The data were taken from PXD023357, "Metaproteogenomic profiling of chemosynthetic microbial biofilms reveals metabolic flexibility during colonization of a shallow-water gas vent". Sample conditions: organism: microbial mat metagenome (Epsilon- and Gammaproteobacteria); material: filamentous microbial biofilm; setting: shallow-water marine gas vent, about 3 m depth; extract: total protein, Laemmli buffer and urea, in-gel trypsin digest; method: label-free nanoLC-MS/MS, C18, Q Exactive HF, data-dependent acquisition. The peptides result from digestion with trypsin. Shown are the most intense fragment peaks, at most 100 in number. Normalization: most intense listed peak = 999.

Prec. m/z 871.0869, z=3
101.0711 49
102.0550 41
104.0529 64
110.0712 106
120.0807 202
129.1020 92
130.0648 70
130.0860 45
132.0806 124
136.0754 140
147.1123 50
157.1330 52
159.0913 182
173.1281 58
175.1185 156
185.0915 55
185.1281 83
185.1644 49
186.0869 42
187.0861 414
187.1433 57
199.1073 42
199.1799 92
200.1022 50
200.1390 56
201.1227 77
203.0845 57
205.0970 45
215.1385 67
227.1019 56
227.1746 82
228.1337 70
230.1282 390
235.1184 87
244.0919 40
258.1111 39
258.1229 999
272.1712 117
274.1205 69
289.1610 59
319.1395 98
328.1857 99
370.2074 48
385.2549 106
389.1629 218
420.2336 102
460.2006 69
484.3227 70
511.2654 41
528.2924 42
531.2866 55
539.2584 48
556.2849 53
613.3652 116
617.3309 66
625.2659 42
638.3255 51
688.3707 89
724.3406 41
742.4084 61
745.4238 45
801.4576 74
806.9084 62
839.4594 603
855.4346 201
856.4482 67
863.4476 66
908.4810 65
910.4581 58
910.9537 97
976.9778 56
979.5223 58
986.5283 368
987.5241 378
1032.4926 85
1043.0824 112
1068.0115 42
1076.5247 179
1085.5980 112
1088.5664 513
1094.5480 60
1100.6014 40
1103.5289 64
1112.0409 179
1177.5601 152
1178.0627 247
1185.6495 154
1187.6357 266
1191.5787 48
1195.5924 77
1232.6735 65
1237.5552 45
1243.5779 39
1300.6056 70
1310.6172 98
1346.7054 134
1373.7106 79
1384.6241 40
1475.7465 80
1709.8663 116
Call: AWMAAQDQPHENFVFPEEVLPR [0.99]
Mods: none
Elemental formula: C119H171N31O34S
Calculated monoisotopic mass: 2610.2325 Da
Mass error: +2.4 ppm
Bond coverage: 18 of 21
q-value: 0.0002
Residues whose order the peaks leave open: A1-W2, A5-Q6, D7-Q8
Interpreted peaks: imm. Q (101.0711), imm. E (102.0550), imm. M (104.0529), imm. H (110.0712), imm. F (120.0807), imm. W (159.0913), y1 (175.1185), int. PE-CO (199.1073), int. AQ (200.1022), int. MA (203.0845), int. PE (227.1019), a2 (230.1282), int. PH (235.1184), int. QD (244.0919), b2 (258.1229), y2 (272.1712), int. MAA (274.1205), y3 (385.2549), b3 (389.1629), y7²⁺ (420.2336), b4 (460.2006), y4 (484.3227), y5 (613.3652), int. PHENFV (724.3406), y6 (742.4084), y13²⁺ (806.9084), y7 (839.4594), y14²⁺ (855.4346), y15-H2O²⁺ (910.4581), y15-NH3²⁺ (910.9537), y16²⁺ (976.9778), y8 (986.5283), y8 13C (987.5241), y17-NH3²⁺ (1032.4926), y18-NH3²⁺ (1068.0115), y18²⁺ (1076.5247), y9 (1085.5980), y19-NH3²⁺ (1103.5289), y19²⁺ (1112.0409), y20²⁺ (1177.5601), y20²⁺ 13C (1178.0627), y10 (1232.6735), y11 (1346.7054), y12 (1475.7465), y14 (1709.8663)